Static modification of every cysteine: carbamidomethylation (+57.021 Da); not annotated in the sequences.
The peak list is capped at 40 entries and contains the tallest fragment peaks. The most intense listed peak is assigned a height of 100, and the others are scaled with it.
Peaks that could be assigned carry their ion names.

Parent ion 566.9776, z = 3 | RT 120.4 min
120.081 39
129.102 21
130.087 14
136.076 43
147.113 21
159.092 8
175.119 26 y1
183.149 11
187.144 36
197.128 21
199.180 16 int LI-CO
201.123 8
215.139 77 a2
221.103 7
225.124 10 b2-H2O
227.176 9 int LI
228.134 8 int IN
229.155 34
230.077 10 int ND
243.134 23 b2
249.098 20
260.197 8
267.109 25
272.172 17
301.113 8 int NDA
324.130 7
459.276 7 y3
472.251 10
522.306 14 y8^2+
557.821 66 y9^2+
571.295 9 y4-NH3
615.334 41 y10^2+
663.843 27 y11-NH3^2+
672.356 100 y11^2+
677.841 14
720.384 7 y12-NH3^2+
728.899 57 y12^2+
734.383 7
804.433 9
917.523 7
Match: ELINDATQLLEQRR (0.99)
Modifications: none; Elemental formula: C71H123N23O25; Calculated monoisotopic mass: 1697.9060 Da; Precursor mass error: +2.9 ppm; Intensity explained: 57%; Cleavages seen: 7 of 13; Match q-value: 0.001; Species: Caenorhabditis elegans

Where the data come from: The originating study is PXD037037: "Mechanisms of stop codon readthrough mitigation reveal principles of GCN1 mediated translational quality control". Organisms in this study: Caenorhabditis elegans and Homo sapiens. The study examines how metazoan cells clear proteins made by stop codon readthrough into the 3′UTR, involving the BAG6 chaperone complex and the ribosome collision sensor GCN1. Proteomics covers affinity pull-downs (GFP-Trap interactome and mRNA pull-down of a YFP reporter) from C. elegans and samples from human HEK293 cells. Digestion protease: trypsin. Mass spectrometer Q Exactive HF, fragmentation HCD.